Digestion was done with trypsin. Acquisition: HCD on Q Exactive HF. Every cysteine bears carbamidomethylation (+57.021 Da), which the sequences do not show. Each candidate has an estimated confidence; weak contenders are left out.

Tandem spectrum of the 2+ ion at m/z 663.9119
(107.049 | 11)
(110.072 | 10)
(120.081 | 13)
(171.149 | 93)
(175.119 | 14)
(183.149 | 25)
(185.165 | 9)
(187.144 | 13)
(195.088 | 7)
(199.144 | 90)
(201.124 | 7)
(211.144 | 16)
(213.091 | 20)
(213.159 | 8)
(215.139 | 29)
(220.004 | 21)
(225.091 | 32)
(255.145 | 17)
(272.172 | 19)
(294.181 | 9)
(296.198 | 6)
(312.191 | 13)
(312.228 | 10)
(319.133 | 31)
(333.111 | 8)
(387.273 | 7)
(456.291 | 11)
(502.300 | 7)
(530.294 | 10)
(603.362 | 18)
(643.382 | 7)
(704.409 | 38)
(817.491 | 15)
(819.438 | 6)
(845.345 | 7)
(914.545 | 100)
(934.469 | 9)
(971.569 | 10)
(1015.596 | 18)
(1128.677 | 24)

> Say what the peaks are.
120.081 (Imm-F) | 171.149 (a(2)) | 175.119 (y(1)) | 183.149 (internal PL-CO) | 185.165 (internal VL-CO) | 187.144 (internal LT-CO) | 199.144 (b(2)) | 211.144 (internal PL) | 213.159 (internal VL) | 215.139 (internal LT) | 255.145 (y(2)-NH3) | 272.172 (y(2)) | 294.181 (internal LTP-H2O) | 312.191 (internal LTP) | 312.228 (b(3)) | 456.291 (y(4)) | 530.294 (internal PLTFA) | 603.362 (y(5)) | 643.382 (internal PLTFAL) | 704.409 (y(6)) | 817.491 (y(7)) | 914.545 (y(8)) | 1015.596 (y(9)) | 1128.677 (y(10))

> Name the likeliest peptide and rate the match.
VVLTPLTFALPR 0.99